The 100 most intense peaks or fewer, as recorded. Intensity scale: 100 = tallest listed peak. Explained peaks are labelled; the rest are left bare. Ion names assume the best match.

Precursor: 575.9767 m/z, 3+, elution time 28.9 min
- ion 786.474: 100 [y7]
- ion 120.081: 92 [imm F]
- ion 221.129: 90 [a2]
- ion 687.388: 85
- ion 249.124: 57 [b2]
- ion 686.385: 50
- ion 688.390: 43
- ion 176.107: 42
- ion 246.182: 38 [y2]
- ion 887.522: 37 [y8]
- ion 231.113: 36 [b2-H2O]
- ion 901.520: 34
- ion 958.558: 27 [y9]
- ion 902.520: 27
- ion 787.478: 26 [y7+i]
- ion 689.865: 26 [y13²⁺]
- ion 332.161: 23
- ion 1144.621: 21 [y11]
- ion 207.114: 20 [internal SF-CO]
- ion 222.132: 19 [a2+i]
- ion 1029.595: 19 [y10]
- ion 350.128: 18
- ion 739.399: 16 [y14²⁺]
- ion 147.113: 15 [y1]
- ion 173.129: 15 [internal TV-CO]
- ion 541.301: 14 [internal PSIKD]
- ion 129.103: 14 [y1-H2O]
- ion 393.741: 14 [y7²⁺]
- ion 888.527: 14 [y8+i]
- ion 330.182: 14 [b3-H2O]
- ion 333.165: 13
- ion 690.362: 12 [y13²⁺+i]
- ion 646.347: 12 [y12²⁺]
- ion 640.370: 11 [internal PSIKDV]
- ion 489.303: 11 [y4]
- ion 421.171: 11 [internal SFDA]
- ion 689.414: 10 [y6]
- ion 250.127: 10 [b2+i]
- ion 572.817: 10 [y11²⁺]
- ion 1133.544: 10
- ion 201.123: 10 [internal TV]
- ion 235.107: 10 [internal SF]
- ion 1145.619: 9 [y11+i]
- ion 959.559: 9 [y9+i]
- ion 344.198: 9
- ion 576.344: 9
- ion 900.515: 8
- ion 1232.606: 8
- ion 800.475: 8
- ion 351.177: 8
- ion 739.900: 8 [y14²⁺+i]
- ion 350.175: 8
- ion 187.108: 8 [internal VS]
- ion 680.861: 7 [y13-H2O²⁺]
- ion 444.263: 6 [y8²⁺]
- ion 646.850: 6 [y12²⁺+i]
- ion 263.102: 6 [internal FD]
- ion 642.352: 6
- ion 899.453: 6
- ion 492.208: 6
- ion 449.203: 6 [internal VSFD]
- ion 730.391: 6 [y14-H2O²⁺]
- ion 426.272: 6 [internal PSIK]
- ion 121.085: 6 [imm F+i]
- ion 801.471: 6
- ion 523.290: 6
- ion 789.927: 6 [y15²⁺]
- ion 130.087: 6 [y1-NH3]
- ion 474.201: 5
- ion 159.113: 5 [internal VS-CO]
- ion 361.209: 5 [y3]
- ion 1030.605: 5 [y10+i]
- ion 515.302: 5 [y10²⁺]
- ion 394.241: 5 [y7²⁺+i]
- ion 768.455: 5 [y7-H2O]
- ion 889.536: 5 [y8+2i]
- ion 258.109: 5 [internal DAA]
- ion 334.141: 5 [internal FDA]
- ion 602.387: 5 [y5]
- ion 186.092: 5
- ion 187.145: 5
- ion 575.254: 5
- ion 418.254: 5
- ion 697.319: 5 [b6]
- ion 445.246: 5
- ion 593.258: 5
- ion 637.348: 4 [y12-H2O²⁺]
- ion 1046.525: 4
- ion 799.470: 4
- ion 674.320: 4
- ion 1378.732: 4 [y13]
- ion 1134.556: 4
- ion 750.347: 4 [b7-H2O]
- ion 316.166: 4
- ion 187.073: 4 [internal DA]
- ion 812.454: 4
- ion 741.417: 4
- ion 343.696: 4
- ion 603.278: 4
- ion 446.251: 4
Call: FTVSFDAATPSIKDVK [0.99]
Elemental formula: C79H124N18O25
Mass error: +5.7 ppm
Matched intensity: 66%
Bonds covered: 15 of 15
From protein: Small ribosomal subunit protein eS24 (rps24e, P61193)
Stretches of unproven order: none

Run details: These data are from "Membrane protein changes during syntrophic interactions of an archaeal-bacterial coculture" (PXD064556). Species listed for the study: Nitratidesulfovibrio vulgaris str. Hildenborough and Methanococcus maripaludis S2. Sample details: treatment: monoculture; material: whole cells; medium: CCMA medium, anaerobic, 37 °C; time: stationary phase. Digestion protease: trypsin. The fragmentation method was HCD, and the measurements were made on Orbitrap Exploris 480.